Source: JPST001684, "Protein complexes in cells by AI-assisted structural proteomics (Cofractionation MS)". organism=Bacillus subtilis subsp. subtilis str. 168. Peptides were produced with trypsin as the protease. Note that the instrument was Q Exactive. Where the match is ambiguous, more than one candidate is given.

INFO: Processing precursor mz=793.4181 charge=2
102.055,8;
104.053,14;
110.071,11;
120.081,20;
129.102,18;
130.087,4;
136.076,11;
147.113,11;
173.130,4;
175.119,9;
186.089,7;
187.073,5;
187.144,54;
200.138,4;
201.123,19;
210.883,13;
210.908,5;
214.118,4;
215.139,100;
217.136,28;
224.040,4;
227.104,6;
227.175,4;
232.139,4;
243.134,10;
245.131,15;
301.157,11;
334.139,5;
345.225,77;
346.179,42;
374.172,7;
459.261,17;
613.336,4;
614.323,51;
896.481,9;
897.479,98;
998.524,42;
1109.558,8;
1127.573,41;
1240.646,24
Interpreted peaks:
mz,ion
215.139,b2
897.479,y9
345.225,y3
187.144,a2
614.323,y6
346.179,b3
998.524,y10
1127.573,y11
217.136,internal LM-CO
1240.646,y12
459.261,b4
245.131,internal LM
104.053,Imm-M
243.134,internal IE
175.119,y1
102.055,Imm-E
1109.558,y11-H2O
374.172,internal MIE
232.139,y2
Candidate: TLMIETPSVPGN(+0.98)LGR, 0.99
Explained intensity: 78%
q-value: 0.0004
Organism: Bacillus subtilis
Measured neutral mass: 1584.822 Da
Residues the ladder does not order: T1-L2, P7-V9, P10-N12